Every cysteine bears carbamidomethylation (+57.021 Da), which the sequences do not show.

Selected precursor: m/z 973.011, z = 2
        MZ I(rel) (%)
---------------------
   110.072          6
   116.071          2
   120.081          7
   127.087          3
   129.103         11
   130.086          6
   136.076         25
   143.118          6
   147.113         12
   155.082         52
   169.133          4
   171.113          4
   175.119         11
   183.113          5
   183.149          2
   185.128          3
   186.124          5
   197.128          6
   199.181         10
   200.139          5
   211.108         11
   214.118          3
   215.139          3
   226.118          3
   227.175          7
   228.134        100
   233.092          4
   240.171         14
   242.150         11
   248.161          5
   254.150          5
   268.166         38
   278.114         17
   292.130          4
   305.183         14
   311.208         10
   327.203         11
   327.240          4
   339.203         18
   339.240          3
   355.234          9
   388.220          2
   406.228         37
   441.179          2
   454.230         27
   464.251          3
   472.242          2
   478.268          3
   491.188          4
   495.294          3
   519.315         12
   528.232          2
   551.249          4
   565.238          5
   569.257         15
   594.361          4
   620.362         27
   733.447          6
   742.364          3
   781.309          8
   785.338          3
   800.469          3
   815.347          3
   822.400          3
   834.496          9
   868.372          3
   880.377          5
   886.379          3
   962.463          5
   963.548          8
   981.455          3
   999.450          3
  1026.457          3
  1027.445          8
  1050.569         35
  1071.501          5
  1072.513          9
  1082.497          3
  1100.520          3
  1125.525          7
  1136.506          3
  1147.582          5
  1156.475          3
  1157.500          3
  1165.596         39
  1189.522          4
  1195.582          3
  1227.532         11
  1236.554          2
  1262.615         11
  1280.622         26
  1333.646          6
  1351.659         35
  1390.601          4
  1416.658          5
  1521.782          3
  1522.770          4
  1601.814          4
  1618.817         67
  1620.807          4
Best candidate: INVPGIADN(+0.98)SETITITGTK [99%]
Modified residues: deamidation on N9
Elemental formula: C83H141N21O32
Calculated monoisotopic mass: 1944.0052 Da
Bonds covered: 14 of 18
Peak assignments: 127.087 internal-PG-CO | 129.103 y1-H2O | 130.086 y1-NH3 | 143.118 internal-GI-CO | 147.113 y1 | 155.082 internal-PG | 169.133 internal-VP-CO | 171.113 internal-GI | 185.128 internal-IA | 186.124 internal-NV-CO | 197.128 internal-VP | 200.139 a2 | 211.108 b2-NH3 | 214.118 internal-NV | 215.139 internal-TI | 228.134 b2 | 242.150 internal-GIA | 248.161 y2 | 254.150 internal-VPG | 268.166 internal-PGI | 305.183 y3 | 327.203 b3 | 339.203 internal-PGIA | 388.220 y4-H2O | 406.228 y4 | 454.230 internal-PGIAD | 464.251 b5-NH3 | 519.315 y5 | 569.257 internal-PGIADN(+0.98) | 594.361 b6 | 620.362 y6 | 733.447 y7 | 834.496 y8 | 1050.569 y10 | 1147.582 y11-H2O | 1165.596 y11 | 1262.615 y12-H2O | 1280.622 y12 | 1333.646 y13-H2O | 1351.659 y13 | 1522.770 b15-NH3 | 1618.817 y16

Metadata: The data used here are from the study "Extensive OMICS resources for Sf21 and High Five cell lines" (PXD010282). Species listed for the study: Spodoptera frugiperda and Trichoplusia ni. The sample: strain: Sf21; material: cells; extract: tryptic peptides, high pH reversed-phase prefractionated; method: MaxQuant Andromeda peak list, HCD FTMS. Protease used: trypsin. Fragments with a clear isotope pattern were recalculated as singly charged ions.